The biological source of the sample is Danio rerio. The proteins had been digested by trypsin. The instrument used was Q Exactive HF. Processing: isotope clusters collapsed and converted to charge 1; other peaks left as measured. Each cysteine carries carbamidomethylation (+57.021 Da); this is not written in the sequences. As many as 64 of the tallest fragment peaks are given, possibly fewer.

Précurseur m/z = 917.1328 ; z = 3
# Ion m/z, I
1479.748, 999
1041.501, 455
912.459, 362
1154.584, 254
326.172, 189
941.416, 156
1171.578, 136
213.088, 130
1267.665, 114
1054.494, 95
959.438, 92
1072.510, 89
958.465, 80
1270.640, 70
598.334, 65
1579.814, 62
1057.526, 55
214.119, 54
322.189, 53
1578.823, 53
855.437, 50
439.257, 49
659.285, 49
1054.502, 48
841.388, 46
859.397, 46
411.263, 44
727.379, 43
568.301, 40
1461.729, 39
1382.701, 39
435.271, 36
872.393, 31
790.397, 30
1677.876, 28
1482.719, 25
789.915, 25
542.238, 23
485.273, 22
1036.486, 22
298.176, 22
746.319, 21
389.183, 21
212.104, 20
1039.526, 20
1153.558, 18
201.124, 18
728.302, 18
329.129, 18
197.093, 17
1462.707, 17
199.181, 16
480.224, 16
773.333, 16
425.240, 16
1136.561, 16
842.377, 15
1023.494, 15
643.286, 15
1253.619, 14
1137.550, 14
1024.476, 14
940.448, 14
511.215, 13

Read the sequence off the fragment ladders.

Converting the precursor at m/z 917.1328 (3+) to neutral mass gives 2748.377 Da.

Beginning at water plus a proton (19.018), read the y ions from the C-terminus:
y2 322.189: +303.171 = possibly F + R
y3 435.271: +113.082 = L/I
y4 598.334: +163.063 = Y
y5 727.379: +129.045 = E
y6 855.437: +128.058 = Q
y7 912.459: +57.022 = G
y8 1041.501: +129.042 = E
y9 1154.584: +113.083 = L/I
y10 1267.665: +113.081 = L/I
y11 1382.701: +115.036 = D
y12 1479.748: +97.047 = P
y13 1578.823: +99.075 = V
y14 1677.876: +99.053 = V
Step from the final y ion to the whole peptide (MH+): 1071.51 = residues left unassigned

From the N-terminus, the b series, with one proton (1.007) as its origin:
b2 214.119: +213.112 = possibly G + R, or N + V
b? 542.238: +328.119 = residues left unassigned
b? 643.286: +101.048 = T
b? 872.393: +229.107 = possibly Q + T
b? 959.438: +87.045 = S
b? 1072.510: +113.072 = L/I
b? 1171.578: +99.068 = V
b? 1270.640: +99.062 = V
b? 1482.719: +212.079 = possibly D + P

These singly charged ions give only part of the sequence: [gap 213.112][gap 328.119]T[gap 229.107]SLVVPDLLEGQEYL[gap 303.171]. Read L as L or I.

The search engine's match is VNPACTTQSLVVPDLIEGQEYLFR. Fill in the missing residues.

213.112 = VN (calculated 213.111)
328.119 = PAC[Carbamidomethyl] (calculated 328.121)
229.107 = TQ (calculated 229.106)
303.171 = FR (calculated 303.170)
Total: 2748.379 Da calculated, 2748.377 Da from the precursor.

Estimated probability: 99%
Matched peaks:
- y2, 322.189
- y3, 435.271
- y4, 598.334
- y5, 727.379
- y6, 855.437
- y7, 912.459
- y8, 1041.501
- y9, 1154.584
- y10, 1267.665
- y11, 1382.701
- y12, 1479.748
- y13, 1578.823
- y13²⁺, 789.915
- y14, 1677.876
- b2, 214.119
- b5, 542.238
- b6, 643.286
- b8, 872.393
- b9, 959.438
- b10, 1072.510
- b11, 1171.578
- b12, 1270.640
- b14, 1482.719
- y8-H2O, 1023.494
- y8-NH3, 1024.476
- y9-H2O, 1136.561
- y9-NH3, 1137.550
- y12-H2O, 1461.729
- y12-NH3, 1462.707
- b2-NH3, 197.093
- b9-H2O, 941.416
- b10-H2O, 1054.502
- b11-H2O, 1153.558
- b12-NH3, 1253.619
- internal-SL, 201.124
- internal-NP, 212.104
- internal-PD, 213.088
- internal-PDL, 326.172
- internal-PAC, 329.129
- internal-VPDL, 425.240
- internal-PDLI, 439.257
- internal-PDLIE, 568.301
- internal-PACTTQ, 659.285
- y13 iso1, 1579.814